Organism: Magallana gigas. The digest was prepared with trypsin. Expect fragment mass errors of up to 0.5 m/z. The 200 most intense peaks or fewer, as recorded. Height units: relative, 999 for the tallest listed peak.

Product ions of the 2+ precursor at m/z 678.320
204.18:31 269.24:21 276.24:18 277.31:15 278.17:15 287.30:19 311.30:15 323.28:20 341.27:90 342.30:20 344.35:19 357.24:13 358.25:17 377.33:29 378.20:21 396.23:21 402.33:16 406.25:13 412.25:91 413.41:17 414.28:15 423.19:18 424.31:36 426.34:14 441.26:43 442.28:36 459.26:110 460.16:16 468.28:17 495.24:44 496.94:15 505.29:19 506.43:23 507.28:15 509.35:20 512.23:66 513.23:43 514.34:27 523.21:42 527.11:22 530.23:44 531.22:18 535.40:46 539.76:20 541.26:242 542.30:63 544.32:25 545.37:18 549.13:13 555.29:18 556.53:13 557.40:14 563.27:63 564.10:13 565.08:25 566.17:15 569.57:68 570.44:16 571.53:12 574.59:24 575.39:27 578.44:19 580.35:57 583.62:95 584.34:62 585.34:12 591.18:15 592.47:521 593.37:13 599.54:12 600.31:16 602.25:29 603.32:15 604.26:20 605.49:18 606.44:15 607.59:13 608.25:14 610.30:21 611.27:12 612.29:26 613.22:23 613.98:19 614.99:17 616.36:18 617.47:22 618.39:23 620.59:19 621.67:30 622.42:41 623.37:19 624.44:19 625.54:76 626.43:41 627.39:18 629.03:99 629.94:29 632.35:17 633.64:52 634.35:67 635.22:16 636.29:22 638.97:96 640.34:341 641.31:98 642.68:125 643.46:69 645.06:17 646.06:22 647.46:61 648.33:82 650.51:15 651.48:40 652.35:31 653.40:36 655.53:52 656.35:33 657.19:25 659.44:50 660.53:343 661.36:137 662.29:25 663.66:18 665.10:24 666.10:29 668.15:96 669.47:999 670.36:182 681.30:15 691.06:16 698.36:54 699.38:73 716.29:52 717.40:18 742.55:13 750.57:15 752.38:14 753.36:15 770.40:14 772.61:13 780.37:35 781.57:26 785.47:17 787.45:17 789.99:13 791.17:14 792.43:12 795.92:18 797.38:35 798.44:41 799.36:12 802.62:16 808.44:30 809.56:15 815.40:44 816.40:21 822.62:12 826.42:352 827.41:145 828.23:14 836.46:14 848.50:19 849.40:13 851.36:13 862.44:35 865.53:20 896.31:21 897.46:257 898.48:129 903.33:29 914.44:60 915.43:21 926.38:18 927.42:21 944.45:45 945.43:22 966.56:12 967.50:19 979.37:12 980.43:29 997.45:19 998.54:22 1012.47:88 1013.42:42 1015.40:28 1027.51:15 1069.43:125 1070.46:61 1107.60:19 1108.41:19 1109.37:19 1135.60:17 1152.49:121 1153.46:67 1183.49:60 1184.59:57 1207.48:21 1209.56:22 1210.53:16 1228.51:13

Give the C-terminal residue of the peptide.
K = lysine.

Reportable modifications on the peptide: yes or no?
Negative.

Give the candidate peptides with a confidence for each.
1. ATNGDAWVEAHGK | 0.99

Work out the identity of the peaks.
| m/z | ion |
|---|---|
| 204.18 | y2 |
| 341.27 | y3 |
| 412.25 | y4 |
| 413.41 | y4 M+1 |
| 441.26 | b5-H2O |
| 459.26 | b5 |
| 460.16 | b5 M+1 |
| 512.23 | b6-H2O |
| 523.21 | y5-H2O |
| 530.23 | b6 |
| 531.22 | b6 M+1 |
| 541.26 | y5 |
| 542.30 | y5 M+1 |
| 592.47 | y11 2+ |
| 622.42 | y6-H2O |
| 623.37 | y6-H2O M+1 |
| 640.34 | y6 |
| 641.31 | y6 M+1 |
| 642.68 | y12 2+ |
| 669.47 | p-H2O 2+ |
| 698.36 | b7-H2O |
| 716.29 | b7 |
| 717.40 | b7 M+1 |
| 797.38 | b8-H2O |
| 808.44 | y7-H2O |
| 809.56 | y7-H2O M+1 |
| 815.40 | b8 |
| 816.40 | b8 M+1 |
| 826.42 | y7 |
| 827.41 | y7 M+1 |
| 897.46 | y8 |
| 898.48 | y8 M+1 |
| 927.42 | b9-NH3 |
| 944.45 | b9 |
| 945.43 | b9 M+1 |
| 1012.47 | y9 |
| 1013.42 | y9 M+1 |
| 1015.40 | b10 |
| 1069.43 | y10 |
| 1070.46 | y10 M+1 |
| 1152.49 | b11 |
| 1153.46 | b11 M+1 |
| 1183.49 | y11 |
| 1209.56 | b12 |
| 1210.53 | b12 M+1 |

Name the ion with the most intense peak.
Ion: p-H2O 2+. m/z: 669.47. Corresponds to the whole peptide after loss of water.

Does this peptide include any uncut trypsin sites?
No.

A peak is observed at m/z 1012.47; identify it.
m/z 1012.47: y9, the last 9 residues (DAWVEAHGK), charge 1+.

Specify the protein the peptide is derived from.
Stress-70 protein, mitochondrial (CGI_10016162, K1P9D0), residues 163 to 175; it is shared, with other genes numbering 3.